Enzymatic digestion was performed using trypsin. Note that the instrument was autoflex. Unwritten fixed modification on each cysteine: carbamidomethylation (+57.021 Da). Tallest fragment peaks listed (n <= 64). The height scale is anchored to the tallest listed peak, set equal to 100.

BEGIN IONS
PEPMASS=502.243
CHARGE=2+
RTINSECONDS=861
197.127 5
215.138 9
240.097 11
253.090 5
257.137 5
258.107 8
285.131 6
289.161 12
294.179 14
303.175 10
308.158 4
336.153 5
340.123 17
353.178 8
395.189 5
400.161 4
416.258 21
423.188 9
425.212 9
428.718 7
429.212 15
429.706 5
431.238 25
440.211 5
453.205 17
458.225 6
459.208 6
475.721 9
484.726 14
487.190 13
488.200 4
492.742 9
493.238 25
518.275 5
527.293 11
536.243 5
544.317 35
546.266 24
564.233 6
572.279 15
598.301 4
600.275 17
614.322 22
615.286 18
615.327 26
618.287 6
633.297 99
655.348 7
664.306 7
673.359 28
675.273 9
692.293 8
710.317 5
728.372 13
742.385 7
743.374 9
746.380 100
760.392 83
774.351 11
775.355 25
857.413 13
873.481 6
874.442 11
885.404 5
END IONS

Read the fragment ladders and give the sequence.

Converting the precursor at m/z 502.243 (2+) to neutral mass gives 1002.471 Da.

y ladder, read from the C-terminal end, beginning with water plus a proton (19.018):
y2 294.179: +275.161 = perhaps F + K (order unknown)
y3 431.238: +137.059 = H
y4 546.266: +115.028 = D
y5 633.297: +87.031 = S
y6 746.380: +113.083 = L/I
y7 874.442: +128.062 = Q
Gap between the last y ion and the whole peptide (MH+): 129.04 = E

b series, N-terminal residue first, counted from a proton (1.007):
b2 258.107: +257.100 = perhaps A + W, or C(+57.02) + P, or E + Q (order unknown)
b4 458.225: +200.118 = perhaps L/I + S, or T + V (order unknown)
b6 710.317: +252.092 = perhaps D + H (order unknown)
Difference between MH+ less water and the last b ion: 275.15 = perhaps F + K (order unknown)

Combined: EQLSDH[275.161]. These steps give only the mass of each gap. Read L as L or I.

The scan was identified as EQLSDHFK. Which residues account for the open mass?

Gap 275.161 -> FK (275.163)
The peptide's calculated mass is 1002.477 Da.

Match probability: 99%
Interpreted peaks:
240.10	b2-H2O
253.09	int(DH)
257.14	int(HF-CO)
258.11	b2
285.13	int(HF)
294.18	y2
340.12	int(SDH)
353.18	b3-H2O
400.16	int(DHF)
428.72	y7-H2O 2+
429.21	y7-NH3 2+
431.24	y3
440.21	b4-H2O
453.21	int(LSDH)
458.23	b4
487.19	int(SDHF)
493.24	prec-H2O 2+
546.27	y4
615.29	y5-H2O
633.30	y5
692.29	b6-H2O
710.32	b6
728.37	y6-H2O
746.38	y6
857.41	y7-NH3
874.44	y7